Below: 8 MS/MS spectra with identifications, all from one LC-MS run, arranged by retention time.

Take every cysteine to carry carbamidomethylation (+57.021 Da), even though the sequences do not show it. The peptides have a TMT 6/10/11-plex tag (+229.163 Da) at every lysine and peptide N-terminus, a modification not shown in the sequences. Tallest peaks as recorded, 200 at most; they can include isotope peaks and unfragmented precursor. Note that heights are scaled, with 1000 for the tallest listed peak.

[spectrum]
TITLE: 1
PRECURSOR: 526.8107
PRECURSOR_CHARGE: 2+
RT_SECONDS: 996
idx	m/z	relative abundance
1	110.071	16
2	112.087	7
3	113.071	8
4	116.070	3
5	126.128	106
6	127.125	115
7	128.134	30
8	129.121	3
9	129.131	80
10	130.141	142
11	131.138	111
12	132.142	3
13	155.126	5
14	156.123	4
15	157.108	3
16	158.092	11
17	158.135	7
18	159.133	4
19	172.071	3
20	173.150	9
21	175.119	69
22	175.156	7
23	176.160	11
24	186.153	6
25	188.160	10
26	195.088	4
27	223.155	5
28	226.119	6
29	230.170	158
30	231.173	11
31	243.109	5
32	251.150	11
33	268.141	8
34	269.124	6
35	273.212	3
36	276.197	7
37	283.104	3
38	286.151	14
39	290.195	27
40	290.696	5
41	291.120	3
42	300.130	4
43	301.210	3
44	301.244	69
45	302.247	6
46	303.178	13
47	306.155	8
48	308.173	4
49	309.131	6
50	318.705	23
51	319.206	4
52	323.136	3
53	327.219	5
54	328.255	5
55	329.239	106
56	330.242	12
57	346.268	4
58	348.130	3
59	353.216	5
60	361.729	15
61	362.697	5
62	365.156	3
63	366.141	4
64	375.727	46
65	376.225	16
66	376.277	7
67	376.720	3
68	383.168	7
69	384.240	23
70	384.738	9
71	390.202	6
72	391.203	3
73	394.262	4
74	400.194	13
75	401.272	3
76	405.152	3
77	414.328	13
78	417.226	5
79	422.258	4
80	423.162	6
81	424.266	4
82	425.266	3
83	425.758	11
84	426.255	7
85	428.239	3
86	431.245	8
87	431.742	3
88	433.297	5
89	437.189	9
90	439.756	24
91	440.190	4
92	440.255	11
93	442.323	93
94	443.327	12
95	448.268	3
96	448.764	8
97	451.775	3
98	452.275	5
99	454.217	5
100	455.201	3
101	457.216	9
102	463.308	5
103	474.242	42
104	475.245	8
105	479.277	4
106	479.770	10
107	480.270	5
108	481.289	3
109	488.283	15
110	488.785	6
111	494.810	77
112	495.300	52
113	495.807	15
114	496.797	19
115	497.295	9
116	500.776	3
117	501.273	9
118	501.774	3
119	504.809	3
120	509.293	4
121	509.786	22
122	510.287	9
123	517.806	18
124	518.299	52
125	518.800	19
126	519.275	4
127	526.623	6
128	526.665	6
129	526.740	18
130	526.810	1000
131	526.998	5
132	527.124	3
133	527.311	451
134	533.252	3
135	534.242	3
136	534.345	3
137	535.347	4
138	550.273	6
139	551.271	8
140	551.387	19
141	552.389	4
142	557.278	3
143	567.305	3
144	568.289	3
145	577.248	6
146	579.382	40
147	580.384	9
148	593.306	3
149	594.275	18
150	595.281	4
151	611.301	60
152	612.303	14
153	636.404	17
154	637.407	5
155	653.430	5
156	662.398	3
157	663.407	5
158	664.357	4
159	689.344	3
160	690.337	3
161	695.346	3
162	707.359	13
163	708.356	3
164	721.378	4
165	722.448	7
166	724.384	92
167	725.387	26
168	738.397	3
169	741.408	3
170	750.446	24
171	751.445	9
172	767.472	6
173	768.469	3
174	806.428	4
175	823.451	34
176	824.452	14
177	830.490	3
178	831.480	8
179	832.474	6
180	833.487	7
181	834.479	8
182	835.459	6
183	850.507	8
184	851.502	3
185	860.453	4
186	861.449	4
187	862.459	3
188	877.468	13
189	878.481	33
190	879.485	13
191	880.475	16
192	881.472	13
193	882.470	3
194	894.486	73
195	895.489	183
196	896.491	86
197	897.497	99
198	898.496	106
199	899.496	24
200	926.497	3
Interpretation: VLHGNQR
Estimated confidence: 98%
Monoisotopic mass: 1051.6090 Da; Cleavage: one end was not made by the enzyme
Matched peaks: 526.810 = p^2, 527.311 = p^2 13C, 230.170 = intact tag, 130.141 = reporter ion, 127.125 = reporter ion, 131.138 = reporter ion, 329.239 = b1, 126.128 = reporter ion, 442.323 = b2, 724.384 = y6, 129.131 = reporter ion, 301.244 = a1, 175.119 = y1, 611.301 = y5, 518.299 = p-NH3^2, 375.727 = b5^2, 474.242 = y4, 579.382 = b3, 128.134 = reporter ion, 725.387 = y6 13C, 439.756 = b6^2, 750.446 = b5, 318.705 = b4^2, 551.387 = a3, 518.800 = p-NH3^2 13C, 594.275 = y5-NH3, 517.806 = p-H2O^2, 636.404 = b4, 376.225 = b5^2 13C, 110.071 = immonium H, 612.303 = y5 13C, 286.151 = y2-NH3, 400.194 = y3-NH3, 303.178 = y2, 414.328 = a2, 707.359 = y6-NH3, 330.242 = b1 13C, 443.327 = b2 13C, 440.255 = b6^2 13C, 251.150 = internal LH, 158.092 = y1-NH3, 231.173 = intact tag 13C, 457.216 = y4-NH3, 437.189 = internal HGNQ, 751.445 = b5 13C, 580.384 = b3 13C, 431.245 = b6-NH3^2, 306.155 = y5^2, 475.245 = y4 13C, 112.087 = immonium R-NH3, 722.448 = a5, 309.131 = internal HGN, 302.247 = a1 13C, 362.697 = y6^2, 223.155 = internal LH-CO, 243.109 = internal NQ, 637.407 = b4 13C, 308.173 = internal LHG, 195.088 = internal HG, 319.206 = b4^2 13C, 300.130 = internal GNQ, 595.281 = y5-NH3 13C, 552.389 = a3 13C, 708.356 = y6-NH3 13C, 132.142 = reporter ion 13C, 157.108 = y1-H2O, 431.742 = b6-NH3^2 13C, 172.071 = internal GN

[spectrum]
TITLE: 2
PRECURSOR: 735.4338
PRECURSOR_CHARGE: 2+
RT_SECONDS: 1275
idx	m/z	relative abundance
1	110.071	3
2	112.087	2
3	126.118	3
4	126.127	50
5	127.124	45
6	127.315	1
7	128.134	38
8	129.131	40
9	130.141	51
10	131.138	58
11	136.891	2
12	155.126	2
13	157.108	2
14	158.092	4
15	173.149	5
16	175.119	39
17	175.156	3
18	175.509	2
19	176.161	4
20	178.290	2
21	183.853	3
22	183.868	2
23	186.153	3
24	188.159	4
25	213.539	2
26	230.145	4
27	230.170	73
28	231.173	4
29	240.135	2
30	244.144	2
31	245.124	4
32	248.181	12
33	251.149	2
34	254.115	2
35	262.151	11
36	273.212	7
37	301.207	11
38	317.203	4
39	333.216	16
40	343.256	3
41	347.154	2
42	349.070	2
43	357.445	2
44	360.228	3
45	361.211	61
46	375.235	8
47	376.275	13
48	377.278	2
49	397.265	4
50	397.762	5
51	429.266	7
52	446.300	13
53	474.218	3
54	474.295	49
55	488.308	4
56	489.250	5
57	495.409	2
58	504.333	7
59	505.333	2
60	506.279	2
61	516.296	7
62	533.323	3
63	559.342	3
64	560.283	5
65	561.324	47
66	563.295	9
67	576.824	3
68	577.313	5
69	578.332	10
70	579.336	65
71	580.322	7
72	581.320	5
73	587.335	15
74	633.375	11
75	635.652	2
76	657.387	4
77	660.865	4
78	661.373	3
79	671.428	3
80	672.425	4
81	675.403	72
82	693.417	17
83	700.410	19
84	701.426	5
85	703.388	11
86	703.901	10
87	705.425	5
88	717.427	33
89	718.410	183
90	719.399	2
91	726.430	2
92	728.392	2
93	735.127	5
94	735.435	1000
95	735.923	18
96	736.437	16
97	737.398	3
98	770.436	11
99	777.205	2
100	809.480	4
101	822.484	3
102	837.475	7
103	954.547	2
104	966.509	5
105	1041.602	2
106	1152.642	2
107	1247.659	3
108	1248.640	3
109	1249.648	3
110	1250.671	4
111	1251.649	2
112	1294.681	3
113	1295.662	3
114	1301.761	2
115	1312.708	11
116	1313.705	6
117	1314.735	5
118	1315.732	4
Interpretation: AQSALHEQK
Estimated confidence: 85%
Not ruled out: something else - 15%
Monoisotopic mass: 1468.8404 Da
Matched peaks: 230.170 = intact tag, 131.138 = reporter ion, 130.141 = reporter ion, 126.127 = reporter ion, 127.124 = reporter ion, 129.131 = reporter ion, 128.134 = reporter ion, 700.410 = b5, 587.335 = b4, 376.275 = y1, 770.436 = y4, 633.375 = y3, 301.207 = b1, 429.266 = b2, 504.333 = y2, 516.296 = b3, 837.475 = b6, 273.212 = a1, 966.509 = b7, 488.308 = a3, 672.425 = a5, 231.173 = intact tag 13C, 809.480 = a6, 126.118 = reporter ion, 559.342 = a4, 110.071 = immonium H, 505.333 = y2 13C, 954.547 = y6, 726.430 = p-H2O^2, 377.278 = y1 13C

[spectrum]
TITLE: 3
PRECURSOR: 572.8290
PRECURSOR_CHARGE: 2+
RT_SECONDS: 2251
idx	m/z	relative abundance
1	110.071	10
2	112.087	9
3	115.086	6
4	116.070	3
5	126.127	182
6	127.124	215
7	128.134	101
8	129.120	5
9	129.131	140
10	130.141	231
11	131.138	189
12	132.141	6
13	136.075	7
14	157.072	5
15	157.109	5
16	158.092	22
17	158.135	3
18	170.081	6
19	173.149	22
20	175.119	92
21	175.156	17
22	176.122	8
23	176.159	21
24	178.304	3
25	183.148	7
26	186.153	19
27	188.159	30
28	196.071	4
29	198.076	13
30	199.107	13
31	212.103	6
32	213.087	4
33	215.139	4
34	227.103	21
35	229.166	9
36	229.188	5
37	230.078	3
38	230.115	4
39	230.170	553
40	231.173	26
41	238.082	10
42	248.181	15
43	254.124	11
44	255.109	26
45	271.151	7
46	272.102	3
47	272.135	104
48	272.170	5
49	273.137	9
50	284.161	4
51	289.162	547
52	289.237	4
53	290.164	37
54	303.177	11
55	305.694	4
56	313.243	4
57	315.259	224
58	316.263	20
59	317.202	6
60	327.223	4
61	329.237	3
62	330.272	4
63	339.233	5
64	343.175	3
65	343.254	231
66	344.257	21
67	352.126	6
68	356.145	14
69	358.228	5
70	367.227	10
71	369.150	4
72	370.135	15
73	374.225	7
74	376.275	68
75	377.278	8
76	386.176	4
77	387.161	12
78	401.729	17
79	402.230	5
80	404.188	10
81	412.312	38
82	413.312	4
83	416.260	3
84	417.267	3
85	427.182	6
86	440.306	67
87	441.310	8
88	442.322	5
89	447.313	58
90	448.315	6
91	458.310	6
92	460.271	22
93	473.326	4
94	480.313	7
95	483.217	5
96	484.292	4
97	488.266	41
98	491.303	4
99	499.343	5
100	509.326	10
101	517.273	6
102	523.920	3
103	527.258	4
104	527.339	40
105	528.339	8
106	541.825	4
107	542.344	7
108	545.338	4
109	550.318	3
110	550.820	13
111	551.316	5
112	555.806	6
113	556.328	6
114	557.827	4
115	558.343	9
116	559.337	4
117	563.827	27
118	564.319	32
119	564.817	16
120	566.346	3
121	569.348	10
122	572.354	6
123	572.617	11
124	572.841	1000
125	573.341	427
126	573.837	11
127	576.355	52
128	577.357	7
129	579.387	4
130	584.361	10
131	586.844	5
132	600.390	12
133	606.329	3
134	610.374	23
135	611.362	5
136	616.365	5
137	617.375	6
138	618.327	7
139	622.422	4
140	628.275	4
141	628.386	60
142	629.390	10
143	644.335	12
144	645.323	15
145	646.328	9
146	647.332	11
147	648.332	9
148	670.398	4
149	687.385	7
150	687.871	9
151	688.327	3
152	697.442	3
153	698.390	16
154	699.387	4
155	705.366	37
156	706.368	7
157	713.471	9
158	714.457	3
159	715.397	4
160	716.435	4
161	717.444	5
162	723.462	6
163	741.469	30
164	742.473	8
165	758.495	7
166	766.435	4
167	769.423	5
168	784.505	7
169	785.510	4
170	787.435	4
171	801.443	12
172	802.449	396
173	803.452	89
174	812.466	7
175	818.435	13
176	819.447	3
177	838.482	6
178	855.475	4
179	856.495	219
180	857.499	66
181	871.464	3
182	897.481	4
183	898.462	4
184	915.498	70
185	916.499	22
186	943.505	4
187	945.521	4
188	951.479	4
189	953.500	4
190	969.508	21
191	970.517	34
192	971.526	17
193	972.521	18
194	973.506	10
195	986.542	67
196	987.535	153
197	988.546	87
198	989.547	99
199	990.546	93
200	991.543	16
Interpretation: PISTLDNR
Estimated confidence: 99%
Monoisotopic mass: 1143.6451 Da
Matched peaks: 230.170 = intact tag, 289.162 = y2, 130.141 = reporter ion, 856.495 = b6, 127.124 = reporter ion, 131.138 = reporter ion, 126.127 = reporter ion, 129.131 = reporter ion, 272.135 = y2-NH3, 128.134 = reporter ion, 175.119 = y1, 440.306 = b2, 857.499 = b6 13C, 628.386 = b4, 527.339 = b3, 412.312 = a2, 290.164 = y2 13C, 564.319 = p-NH3^2, 741.469 = b5, 563.827 = p-H2O^2, 231.173 = intact tag 13C, 610.374 = b4-H2O, 158.092 = y1-NH3, 564.817 = p-NH3^2 13C, 818.435 = y7, 600.390 = a4, 387.161 = y3-NH3, 629.390 = b4 13C, 404.188 = y3, 509.326 = b3-H2O, 273.137 = y2-NH3 13C, 713.471 = a5, 112.087 = immonium R-NH3, 742.473 = b5 13C, 528.339 = b3 13C, 176.122 = y1 13C, 441.310 = b2 13C, 271.151 = y2-H2O, 132.141 = reporter ion 13C, 723.462 = b5-H2O, 517.273 = y4, 838.482 = b6-H2O, 157.109 = y1-H2O, 499.343 = a3, 413.312 = a2 13C, 386.176 = y3-H2O, 327.223 = b1, 688.327 = y6-NH3

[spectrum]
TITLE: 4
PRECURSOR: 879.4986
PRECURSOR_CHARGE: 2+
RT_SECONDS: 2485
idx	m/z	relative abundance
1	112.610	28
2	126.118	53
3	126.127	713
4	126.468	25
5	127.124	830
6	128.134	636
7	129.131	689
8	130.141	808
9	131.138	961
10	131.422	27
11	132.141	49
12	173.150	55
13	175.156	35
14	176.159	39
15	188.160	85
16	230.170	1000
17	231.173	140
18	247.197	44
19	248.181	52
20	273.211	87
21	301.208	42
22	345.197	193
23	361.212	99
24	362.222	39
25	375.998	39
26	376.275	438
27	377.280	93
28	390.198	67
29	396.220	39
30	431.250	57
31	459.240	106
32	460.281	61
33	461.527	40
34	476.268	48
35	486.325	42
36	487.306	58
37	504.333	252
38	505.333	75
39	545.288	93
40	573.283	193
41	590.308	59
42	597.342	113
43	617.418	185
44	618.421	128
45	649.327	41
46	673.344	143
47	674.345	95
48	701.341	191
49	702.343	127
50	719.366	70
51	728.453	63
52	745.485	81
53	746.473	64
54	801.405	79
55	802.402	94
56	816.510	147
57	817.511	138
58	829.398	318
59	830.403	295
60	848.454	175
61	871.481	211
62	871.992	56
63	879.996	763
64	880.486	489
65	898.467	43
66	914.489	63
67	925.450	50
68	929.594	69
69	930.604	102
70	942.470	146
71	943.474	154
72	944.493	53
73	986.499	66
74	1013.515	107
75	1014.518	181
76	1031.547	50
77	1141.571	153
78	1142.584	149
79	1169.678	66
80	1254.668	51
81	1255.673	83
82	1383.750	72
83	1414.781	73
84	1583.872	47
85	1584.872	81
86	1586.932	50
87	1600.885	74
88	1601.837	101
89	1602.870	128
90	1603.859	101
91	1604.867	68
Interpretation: N[Deamidated]NNQQLAQLQK
Estimated confidence: 95%
Monoisotopic mass: 1756.9837 Da
Matched peaks: 230.170 = intact tag, 131.138 = reporter ion, 127.124 = reporter ion, 130.141 = reporter ion, 126.127 = reporter ion, 129.131 = reporter ion, 128.134 = reporter ion, 376.275 = y1, 829.398 = b5, 830.403 = b5 13C, 504.333 = y2, 573.283 = b3, 345.197 = b1, 701.341 = b4, 617.418 = y3, 943.474 = b6 13C, 1141.571 = b8, 1142.584 = b8 13C, 816.510 = y5, 942.470 = b6, 673.344 = a4, 231.173 = intact tag 13C, 817.511 = y5 13C, 618.421 = y3 13C, 702.343 = b4 13C, 1013.515 = b7, 459.240 = b2, 674.345 = a4 13C, 377.280 = y1 13C, 545.288 = a3, 745.485 = y4, 801.405 = a5, 505.333 = y2 13C, 929.594 = y6, 728.453 = y4-NH3, 914.489 = a6, 487.306 = y2-NH3, 431.250 = a2, 126.118 = reporter ion, 1254.668 = b9, 925.450 = b6-NH3, 132.141 = reporter ion 13C, 486.325 = y2-H2O

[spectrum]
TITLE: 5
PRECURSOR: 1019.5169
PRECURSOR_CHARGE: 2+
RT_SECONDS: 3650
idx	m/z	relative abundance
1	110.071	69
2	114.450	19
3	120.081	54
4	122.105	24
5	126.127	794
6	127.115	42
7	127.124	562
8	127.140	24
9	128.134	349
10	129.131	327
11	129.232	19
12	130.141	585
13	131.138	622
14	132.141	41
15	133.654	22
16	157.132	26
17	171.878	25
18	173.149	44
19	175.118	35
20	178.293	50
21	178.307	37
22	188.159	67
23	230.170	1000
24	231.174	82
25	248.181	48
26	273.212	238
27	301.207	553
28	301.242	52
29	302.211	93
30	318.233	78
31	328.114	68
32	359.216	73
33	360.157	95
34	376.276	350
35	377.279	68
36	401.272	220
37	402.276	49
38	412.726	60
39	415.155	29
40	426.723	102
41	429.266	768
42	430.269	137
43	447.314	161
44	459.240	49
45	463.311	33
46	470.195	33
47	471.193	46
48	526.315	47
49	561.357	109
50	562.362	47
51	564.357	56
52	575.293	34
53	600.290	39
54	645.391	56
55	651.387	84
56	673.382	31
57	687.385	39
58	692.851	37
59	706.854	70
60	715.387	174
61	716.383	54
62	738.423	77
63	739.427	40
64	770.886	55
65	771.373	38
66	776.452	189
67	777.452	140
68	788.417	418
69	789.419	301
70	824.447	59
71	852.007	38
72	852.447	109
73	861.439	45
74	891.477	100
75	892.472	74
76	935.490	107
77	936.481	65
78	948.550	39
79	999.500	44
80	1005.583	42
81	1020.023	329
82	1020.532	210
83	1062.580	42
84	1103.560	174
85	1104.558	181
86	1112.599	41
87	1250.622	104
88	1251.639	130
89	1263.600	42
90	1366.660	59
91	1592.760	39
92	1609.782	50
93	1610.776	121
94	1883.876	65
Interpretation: AQPFDFPDDSQNAK
Estimated confidence: 99%
Monoisotopic mass: 2037.0209 Da; Cleavage: one end was not made by the enzyme
Matched peaks: 230.170 = intact tag, 126.127 = reporter ion, 429.266 = b2, 131.138 = reporter ion, 130.141 = reporter ion, 127.124 = reporter ion, 301.207 = b1, 788.417 = b5, 376.276 = y1, 128.134 = reporter ion, 129.131 = reporter ion, 789.419 = b5 13C, 273.212 = a1, 401.272 = a2, 776.452 = y5, 1104.558 = y8 13C, 1103.560 = y8, 447.314 = y2, 777.452 = y5 13C, 430.269 = b2 13C, 561.357 = y3, 935.490 = b6, 1250.622 = y9, 891.477 = y6, 360.157 = internal PFD, 302.211 = b1 13C, 231.174 = intact tag 13C, 377.279 = y1 13C, 328.114 = internal PDD, 645.391 = a4, 120.081 = immonium F, 1609.782 = y12, 402.276 = a2 13C, 562.362 = y3 13C, 526.315 = b3, 132.141 = reporter ion 13C, 1592.760 = y12-NH3, 673.382 = b4, 127.140 = reporter ion

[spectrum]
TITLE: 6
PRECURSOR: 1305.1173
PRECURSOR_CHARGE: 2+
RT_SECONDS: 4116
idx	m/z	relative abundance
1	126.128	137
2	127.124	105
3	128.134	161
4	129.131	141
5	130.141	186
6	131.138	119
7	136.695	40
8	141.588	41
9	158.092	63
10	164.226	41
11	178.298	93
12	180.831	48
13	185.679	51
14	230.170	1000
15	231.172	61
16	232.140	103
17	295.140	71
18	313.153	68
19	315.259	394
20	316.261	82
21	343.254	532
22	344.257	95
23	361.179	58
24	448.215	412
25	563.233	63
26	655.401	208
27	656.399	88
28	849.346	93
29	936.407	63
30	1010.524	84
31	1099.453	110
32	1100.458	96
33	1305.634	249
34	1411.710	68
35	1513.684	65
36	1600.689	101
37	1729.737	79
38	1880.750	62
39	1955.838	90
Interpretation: LPTNPEESWQVYSSAQDSEGR
Estimated confidence: 99%
Monoisotopic mass: 2608.2244 Da; Cleavage: one end was not made by the enzyme
Matched peaks: 230.170 = intact tag, 343.254 = b1, 448.215 = y4, 315.259 = a1, 655.401 = b4, 130.141 = reporter ion, 128.134 = reporter ion, 129.131 = reporter ion, 126.128 = reporter ion, 131.138 = reporter ion, 1099.453 = y10, 127.124 = reporter ion, 232.140 = y2, 1100.458 = y10 13C, 344.257 = b1 13C, 656.399 = b4 13C, 1010.524 = b7, 316.261 = a1 13C, 295.140 = internal PTN-H2O, 313.153 = internal PTN, 1411.710 = b10, 563.233 = y5, 936.407 = y9, 158.092 = y1-NH3, 231.172 = intact tag 13C, 361.179 = y3

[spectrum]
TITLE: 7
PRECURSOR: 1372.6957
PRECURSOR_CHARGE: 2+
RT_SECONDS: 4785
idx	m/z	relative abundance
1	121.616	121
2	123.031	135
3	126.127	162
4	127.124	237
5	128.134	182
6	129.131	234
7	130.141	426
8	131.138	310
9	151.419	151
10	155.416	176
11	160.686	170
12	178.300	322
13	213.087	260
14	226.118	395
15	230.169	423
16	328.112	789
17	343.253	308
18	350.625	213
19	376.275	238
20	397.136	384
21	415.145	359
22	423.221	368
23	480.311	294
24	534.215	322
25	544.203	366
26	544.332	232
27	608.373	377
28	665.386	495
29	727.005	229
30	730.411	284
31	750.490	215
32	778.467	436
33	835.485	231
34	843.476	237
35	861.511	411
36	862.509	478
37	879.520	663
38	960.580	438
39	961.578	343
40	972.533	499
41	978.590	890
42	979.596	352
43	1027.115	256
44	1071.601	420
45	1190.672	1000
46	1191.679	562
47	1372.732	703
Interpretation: LHQGITVPDPPLDTQPQPDDSFP with an M+1 precursor
Estimated confidence: 90%
Monoisotopic mass: 2742.3704 Da
Matched peaks: 1190.672 = b9, 978.590 = b7, 328.112 = internal PDD, 879.520 = b6, 1191.679 = b9 13C, 665.386 = b4, 862.509 = b6-NH3, 960.580 = b7-H2O, 778.467 = b5, 130.141 = reporter ion, 230.169 = intact tag, 861.511 = b6-H2O, 226.118 = internal QP, 608.373 = b3, 423.221 = internal DPPL, 415.145 = internal PDDS, 979.596 = b7 13C, 961.578 = b7-H2O 13C, 131.138 = reporter ion, 343.253 = b1, 480.311 = b2, 213.087 = internal PD, 127.124 = reporter ion, 129.131 = reporter ion, 128.134 = reporter ion, 126.127 = reporter ion

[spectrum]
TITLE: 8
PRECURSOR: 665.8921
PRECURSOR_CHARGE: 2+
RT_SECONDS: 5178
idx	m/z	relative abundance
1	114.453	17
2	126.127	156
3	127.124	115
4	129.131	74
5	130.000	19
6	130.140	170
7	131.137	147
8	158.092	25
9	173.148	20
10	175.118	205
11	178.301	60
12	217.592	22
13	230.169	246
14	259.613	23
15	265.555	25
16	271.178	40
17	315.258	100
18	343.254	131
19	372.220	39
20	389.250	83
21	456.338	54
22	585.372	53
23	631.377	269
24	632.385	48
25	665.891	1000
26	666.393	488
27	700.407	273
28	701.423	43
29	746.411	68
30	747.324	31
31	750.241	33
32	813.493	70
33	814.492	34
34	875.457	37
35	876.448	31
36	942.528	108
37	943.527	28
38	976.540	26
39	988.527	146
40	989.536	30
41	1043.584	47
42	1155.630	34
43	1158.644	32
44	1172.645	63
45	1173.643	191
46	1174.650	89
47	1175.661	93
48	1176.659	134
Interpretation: ILEDLETLR
Estimated confidence: 99%
Monoisotopic mass: 1329.7707 Da; Cleavage: one end was not made by the enzyme
Matched peaks: 665.891 = p^2, 666.393 = p^2 13C, 700.407 = b4, 631.377 = y5, 230.169 = intact tag, 175.118 = y1, 130.140 = reporter ion, 126.127 = reporter ion, 131.137 = reporter ion, 988.527 = y8, 343.254 = b1, 127.124 = reporter ion, 942.528 = b6, 315.258 = a1, 389.250 = y3, 129.131 = reporter ion, 813.493 = b5, 746.411 = y6, 456.338 = b2, 585.372 = b3, 632.385 = y5 13C, 1043.584 = b7, 271.178 = y2-NH3, 372.220 = y3-NH3, 875.457 = y7, 814.492 = b5 13C, 989.536 = y8 13C, 943.527 = b6 13C, 158.092 = y1-NH3

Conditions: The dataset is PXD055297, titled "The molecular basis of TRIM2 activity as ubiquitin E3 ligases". Organisms in this study: Homo sapiens and Mus musculus. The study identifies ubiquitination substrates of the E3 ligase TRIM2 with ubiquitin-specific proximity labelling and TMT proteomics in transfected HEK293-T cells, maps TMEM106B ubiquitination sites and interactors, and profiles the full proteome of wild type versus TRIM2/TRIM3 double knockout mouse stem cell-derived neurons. Conditions of this sample: method: TMT isobaric labelling, high pH reversed-phase fractionation, nanoLC-MS/MS DDA; fraction: fraction 10. Proteins were cut into peptides with trypsin. Fragmentation was done with HCD.